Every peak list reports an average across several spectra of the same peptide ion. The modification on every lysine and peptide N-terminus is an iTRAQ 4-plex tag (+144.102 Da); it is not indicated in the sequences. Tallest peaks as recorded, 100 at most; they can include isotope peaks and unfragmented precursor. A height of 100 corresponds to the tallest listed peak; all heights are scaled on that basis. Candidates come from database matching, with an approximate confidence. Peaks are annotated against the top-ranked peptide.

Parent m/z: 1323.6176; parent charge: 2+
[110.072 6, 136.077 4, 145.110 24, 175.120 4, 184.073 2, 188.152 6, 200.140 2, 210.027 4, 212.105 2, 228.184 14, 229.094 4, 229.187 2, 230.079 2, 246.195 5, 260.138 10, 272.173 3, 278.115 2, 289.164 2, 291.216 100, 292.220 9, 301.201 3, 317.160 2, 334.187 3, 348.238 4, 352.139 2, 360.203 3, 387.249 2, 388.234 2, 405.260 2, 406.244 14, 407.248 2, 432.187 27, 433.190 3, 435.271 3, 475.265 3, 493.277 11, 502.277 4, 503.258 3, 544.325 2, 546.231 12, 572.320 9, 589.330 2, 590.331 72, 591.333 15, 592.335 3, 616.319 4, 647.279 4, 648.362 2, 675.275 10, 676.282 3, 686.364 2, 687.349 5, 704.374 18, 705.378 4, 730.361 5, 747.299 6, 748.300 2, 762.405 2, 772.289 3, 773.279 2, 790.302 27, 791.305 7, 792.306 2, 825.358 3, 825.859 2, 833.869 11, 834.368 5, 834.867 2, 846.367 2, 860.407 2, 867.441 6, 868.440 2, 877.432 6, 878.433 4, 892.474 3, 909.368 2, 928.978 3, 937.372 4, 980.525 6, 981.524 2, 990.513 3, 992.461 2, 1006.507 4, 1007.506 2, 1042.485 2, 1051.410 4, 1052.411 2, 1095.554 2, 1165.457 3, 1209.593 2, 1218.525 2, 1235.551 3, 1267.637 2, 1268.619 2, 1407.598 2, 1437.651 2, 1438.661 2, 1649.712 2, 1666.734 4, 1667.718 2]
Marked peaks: 291.216 = y1, 406.244 = y2, 493.277 = y3, 590.331 = y4, 704.374 = y5, 867.441 = y6, 980.525 = y7, 1095.554 = y8, 1209.593 = y9, 928.978 = y13 2+, 260.138 = b1, 317.160 = b2, 432.187 = b3, 546.231 = b4, 675.275 = b5, 790.302 = b6, 937.372 = b7, 1051.410 = b8, 1165.457 = b9, 1437.651 = b10, 1666.734 = b12, 833.869 = b12 2+, 388.234 = y2-H2O, 475.265 = y3-H2O, 572.320 = y4-H2O, 686.364 = y5-H2O, 687.349 = y5-NH3, 772.289 = b6-H2O, 773.279 = b6-NH3, 1649.712 = b12-NH3, 825.358 = b12-NH3 2+, 289.164 = a2, 647.279 = a5, 909.368 = a7, 212.105 = internal-NP, 229.094 = internal-NN, 230.079 = internal-DN, 278.115 = internal-YN, 387.249 = internal-NK, 502.277 = internal-KND, 616.319 = internal-NKND, 648.362 = internal-FNNK, 136.077 = imm. Y, 145.110 = intact tag, 292.220 = y1 M+1, 407.248 = y2 M+1, 433.190 = b3 M+1, 591.333 = y4 M+1, 592.335 = y4 M+2, 676.282 = b5 M+1, 705.378 = y5 M+1, 791.305 = b6 M+1, 792.306 = b6 M+2, 825.859 = b12-NH3 2+ M+1, 834.368 = b12 2+ M+1, 834.867 = b12 2+ M+2, 868.440 = y6 M+1, 981.524 = y7 M+1, 1052.411 = b8 M+1, 1438.661 = b10 M+1, 1667.718 = b12 M+1
Peptide: DGDNEDFNNKNDLYNPSDK
Conf.: 0.99
Mods: only the fixed ones
Molecular formula: C103[13C]9H168N29[15N]3O42
Explained intensity: 80%
Cleavages seen: 18 of 18
Order taken from the database: none

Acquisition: Organism(s): Plasmodium falciparum. Frag. method: HCD.